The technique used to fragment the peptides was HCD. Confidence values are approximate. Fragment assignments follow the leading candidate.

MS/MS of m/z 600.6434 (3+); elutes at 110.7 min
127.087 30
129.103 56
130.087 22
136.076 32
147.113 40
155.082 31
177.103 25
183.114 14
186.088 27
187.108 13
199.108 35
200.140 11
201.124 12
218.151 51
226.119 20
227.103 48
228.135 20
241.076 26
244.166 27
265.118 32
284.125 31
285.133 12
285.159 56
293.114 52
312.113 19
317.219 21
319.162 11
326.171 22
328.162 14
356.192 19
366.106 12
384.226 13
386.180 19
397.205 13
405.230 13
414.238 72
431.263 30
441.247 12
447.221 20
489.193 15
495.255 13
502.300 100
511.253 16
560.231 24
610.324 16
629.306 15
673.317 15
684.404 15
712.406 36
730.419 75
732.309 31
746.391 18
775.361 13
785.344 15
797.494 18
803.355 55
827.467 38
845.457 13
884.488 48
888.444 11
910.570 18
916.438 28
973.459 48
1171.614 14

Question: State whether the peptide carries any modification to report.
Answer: Yes, it bears carbamidomethylation on C6.

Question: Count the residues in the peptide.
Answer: Length: 17 residues.

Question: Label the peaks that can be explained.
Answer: y1 +K 147.113, y2 +A 218.151, y3 +V 317.219, y4 +N 431.263, y5 +A 502.300, y7 +EV 730.419, y8 +P 827.467, y8++ 414.238, y9 +G 884.488, b2 +SV 187.108, b6 732.309, b7 +A 803.355, b8 +L 916.438, b9 +G 973.459, y1-H2O 129.103, y1-NH3 130.087, y2-H2O 200.140, y2-NH3 201.124, y7-H2O 712.406, y8-H2O++ 405.230, b7-H2O 785.344, a7 775.361, a8 888.444, internal GP-CO 127.087, internal GP 155.082, internal AN 186.088, internal PE-CO 199.108, internal PE 227.103, internal GPE 284.125, internal VAN 285.159, internal PEV 326.171, internal ANVA 356.192, internal VANV 384.226, internal PEVAN 511.253, internal PEVANV 610.324

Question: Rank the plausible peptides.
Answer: SVTFHC[Carbamidomethyl]ALGPEVANVAK
Probability: 99%

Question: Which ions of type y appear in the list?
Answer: y1, y2, y3, y4, y5, y7, y8 and y9.

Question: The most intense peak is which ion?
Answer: m/z 502.300 is y5: the last 5 residues (ANVAK), charge 1+.

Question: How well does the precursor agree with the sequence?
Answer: By calculation the m/z is 600.6418, which means an error of +2.6 ppm.

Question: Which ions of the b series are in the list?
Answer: b2, b6, b7, b8 and b9.